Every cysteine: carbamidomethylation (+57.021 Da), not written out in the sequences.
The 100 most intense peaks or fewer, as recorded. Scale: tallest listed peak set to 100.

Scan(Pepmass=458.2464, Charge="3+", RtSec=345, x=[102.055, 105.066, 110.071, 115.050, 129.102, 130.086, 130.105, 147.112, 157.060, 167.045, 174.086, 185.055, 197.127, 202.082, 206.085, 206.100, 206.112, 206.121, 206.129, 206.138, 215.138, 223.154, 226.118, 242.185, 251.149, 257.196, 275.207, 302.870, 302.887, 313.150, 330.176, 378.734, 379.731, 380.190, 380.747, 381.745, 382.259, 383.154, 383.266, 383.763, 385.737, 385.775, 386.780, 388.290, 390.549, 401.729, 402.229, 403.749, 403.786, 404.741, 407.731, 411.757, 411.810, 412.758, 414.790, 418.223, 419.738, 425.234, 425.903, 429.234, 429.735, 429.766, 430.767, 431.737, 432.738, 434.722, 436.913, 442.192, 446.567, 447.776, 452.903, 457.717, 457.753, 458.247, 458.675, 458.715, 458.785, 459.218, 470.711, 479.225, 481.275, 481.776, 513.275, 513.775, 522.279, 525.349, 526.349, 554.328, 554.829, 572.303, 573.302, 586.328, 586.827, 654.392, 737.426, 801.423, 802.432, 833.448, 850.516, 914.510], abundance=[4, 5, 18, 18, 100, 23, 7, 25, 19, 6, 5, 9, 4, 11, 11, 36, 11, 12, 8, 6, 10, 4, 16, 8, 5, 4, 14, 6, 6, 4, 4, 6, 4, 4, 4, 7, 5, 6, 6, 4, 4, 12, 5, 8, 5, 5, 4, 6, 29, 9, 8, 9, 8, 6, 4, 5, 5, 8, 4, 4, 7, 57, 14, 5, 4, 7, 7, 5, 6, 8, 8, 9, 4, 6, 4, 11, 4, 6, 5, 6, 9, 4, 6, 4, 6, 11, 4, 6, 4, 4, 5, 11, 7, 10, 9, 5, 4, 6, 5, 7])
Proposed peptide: SNKEIM[+15.9949]EHIKK
Match confidence: very strong
Modifications: oxidation on M6
Molecular formula: C58H101N17O19S
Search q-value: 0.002
Stretches of unproven order: none
Explained peaks: 102.055 Imm-E; 110.071 Imm-H; 129.102 y1-H2O; 130.086 y1-NH3; 130.105 y1-H2O 13C; 147.112 y1; 174.086 a2; 185.055 b2-NH3; 202.082 b2; 257.196 y2-H2O; 275.207 y2; 313.150 b3-NH3; 330.176 b3; 380.190 internal-EHI; 388.290 y3; 429.234 y10+++; 436.913 precursor-CH4SO+++; 442.192 b4-NH3; 458.247 precursor+++; 513.275 y8-H2O++; 513.775 y8-H2O++ 13C; 522.279 y8++; 525.349 y4; 526.349 y4 13C; 554.328 y9-CH4SO++; 554.829 y9-CH4SO++ 13C; 572.303 b5; 586.328 y9++; 586.827 y9++ 13C; 654.392 y5; 737.426 y6-CH4SO; 801.423 y6; 802.432 y6 13C; 850.516 y7-CH4SO; 914.510 y7

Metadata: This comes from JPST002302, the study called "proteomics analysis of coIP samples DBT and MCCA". Sample: Mus musculus. Recorded for this sample: genotype: wild type; treatment: IgG control pull-down. Digestion enzyme: trypsin. The instrument in this experiment was Q Exactive; ions were fragmented by HCD.